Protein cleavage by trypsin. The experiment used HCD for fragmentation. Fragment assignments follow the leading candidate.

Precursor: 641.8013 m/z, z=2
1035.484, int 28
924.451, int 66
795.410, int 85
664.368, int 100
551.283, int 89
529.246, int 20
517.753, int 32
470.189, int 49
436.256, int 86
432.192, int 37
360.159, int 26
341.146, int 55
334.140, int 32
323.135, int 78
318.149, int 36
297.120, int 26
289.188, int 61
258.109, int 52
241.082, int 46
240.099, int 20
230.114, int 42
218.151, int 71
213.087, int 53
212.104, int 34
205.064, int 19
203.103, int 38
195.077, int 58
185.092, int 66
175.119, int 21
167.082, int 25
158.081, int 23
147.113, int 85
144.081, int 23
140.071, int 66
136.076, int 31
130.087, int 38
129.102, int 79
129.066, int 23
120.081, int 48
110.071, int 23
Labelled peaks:
m/z 147.113: y1 +K
m/z 218.151: y2 +A
m/z 289.188: y3 +A
m/z 436.256: y4 +F
m/z 551.283: y5 +D
m/z 664.368: y6 +L
m/z 795.410: y7 +M
m/z 924.451: y8 +E
m/z 129.102: y1-H2O
m/z 130.087: y1-NH3
m/z 1035.484: y9-NH3
m/z 517.753: y9-H2O++
m/z 213.087: b2-H2O
m/z 341.146: b3-H2O
m/z 470.189: b4-H2O
m/z 203.103: a2
m/z 212.104: int. TQ-H2O
m/z 230.114: int. TQ
m/z 240.099: int. QE-H2O
m/z 258.109: int. QE
m/z 334.140: int. DFA
m/z 360.159: int. MLD
m/z 120.081: immonium F
Top candidate: ETQEMLDFAAK (0.65); else ETQEMIDFAAK (0.35)
The I/L forms fit the peaks equally well.